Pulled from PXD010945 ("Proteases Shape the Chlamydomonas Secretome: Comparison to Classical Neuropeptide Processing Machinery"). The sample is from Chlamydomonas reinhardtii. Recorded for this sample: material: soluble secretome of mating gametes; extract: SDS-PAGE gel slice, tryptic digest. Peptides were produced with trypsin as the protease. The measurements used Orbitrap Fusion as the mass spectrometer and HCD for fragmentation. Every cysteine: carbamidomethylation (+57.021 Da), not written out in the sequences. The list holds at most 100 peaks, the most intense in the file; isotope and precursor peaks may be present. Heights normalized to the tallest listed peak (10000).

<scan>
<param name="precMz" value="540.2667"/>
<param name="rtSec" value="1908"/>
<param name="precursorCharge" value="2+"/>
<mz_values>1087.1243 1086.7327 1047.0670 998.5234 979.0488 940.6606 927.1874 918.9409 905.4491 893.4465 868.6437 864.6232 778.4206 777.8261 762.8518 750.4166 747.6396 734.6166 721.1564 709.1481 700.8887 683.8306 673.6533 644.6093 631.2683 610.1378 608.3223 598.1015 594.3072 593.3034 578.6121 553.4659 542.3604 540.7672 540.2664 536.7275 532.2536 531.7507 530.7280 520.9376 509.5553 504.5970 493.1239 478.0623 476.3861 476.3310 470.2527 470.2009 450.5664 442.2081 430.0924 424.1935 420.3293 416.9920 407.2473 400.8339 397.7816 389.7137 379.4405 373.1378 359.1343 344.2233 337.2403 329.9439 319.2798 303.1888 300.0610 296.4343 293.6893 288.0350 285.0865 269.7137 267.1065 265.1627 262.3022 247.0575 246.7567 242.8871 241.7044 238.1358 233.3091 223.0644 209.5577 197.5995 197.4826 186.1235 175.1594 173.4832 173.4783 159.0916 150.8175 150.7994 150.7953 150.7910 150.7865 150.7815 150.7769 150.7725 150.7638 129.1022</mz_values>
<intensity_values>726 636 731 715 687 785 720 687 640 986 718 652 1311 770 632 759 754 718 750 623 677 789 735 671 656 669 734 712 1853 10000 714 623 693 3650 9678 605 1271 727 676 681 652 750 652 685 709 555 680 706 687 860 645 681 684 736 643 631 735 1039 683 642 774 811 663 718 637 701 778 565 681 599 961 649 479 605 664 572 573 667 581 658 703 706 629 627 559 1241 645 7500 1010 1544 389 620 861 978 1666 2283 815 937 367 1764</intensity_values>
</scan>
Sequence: WDGKPYSAR, 99%
PTMs: none; Formula: C49H70N14O14; Intensity explained: 31%; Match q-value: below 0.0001; Species: Chlamydomonas reinhardtii; Order not fixed by the main ion series: P5-R9
Peak labels: 593.3034 (y5+), 778.4206 (y7+), 389.7137 (y7++), 893.4465 (y8+), 359.1343 (b3+), 470.2009 (b4-NH3+), 531.7507 (p-NH3++), 540.2664 (p++), 159.0916 (immonium W), 540.7672 (p++ iso1), 594.3072 (y5+ iso1)